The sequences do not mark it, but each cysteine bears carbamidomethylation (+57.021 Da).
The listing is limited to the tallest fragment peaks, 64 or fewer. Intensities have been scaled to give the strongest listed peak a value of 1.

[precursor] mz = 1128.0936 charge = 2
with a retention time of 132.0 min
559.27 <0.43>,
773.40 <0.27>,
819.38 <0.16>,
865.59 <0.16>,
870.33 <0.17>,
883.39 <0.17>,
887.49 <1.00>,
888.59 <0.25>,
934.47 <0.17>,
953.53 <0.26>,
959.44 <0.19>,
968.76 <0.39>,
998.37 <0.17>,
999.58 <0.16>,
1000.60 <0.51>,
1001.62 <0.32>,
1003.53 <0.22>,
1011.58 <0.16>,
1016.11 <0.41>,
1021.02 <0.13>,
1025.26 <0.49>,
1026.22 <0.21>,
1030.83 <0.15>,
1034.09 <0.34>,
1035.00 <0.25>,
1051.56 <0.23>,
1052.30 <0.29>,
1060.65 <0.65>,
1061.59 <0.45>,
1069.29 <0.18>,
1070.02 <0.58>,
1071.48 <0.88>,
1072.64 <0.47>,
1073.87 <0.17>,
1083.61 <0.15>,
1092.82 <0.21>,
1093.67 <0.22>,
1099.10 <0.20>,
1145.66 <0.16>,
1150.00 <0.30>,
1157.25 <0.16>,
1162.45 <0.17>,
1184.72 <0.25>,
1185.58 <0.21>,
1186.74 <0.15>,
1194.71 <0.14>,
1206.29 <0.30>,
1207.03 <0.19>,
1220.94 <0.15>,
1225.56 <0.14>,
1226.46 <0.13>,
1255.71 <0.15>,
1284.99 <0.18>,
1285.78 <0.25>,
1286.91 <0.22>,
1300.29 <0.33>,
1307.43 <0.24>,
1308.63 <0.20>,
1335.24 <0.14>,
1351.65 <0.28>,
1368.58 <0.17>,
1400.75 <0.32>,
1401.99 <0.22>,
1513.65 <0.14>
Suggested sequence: TSSSYTDIDTLAINTIRTLAV
Probability correct: 99%
Other possibilities: none found
Chemical formula: C97H163N25O36 | Theoretical neutral mass: 2254.1693 Da | Bonds covered: 8 of 20 | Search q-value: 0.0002 | From protein: Probable transketolase (SPBC2G5.05, Q9URM2) | Taxon: Schizosaccharomyces pombe
Assignments: 559.27 = y5; 773.40 = y7; 887.49 = y8; 1000.60 = y9; 1184.72 = y11; 1285.78 = y12; 1400.75 = y13; 865.59 = y16^2; 1368.58 = b13; 1034.09 = y19^2 or b19^2; 1071.48 = y10 or b10; 888.59 = y8 iso1; 1001.62 = y9 iso1; 1185.58 = y11 iso1; 1286.91 = y12 iso1

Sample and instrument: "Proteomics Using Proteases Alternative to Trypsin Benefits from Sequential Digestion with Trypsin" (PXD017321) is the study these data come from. Sample origin: Schizosaccharomyces pombe OY26. Conditions of this sample: strain: oy26; material: whole cell lysate; extract: in-gel digest with AspN. Peptides were produced with Asp-N as the protease. MS/MS on LTQ Orbitrap Elite, fragmentation by CID. MS2 resolution: low (0.5 m/z tolerance).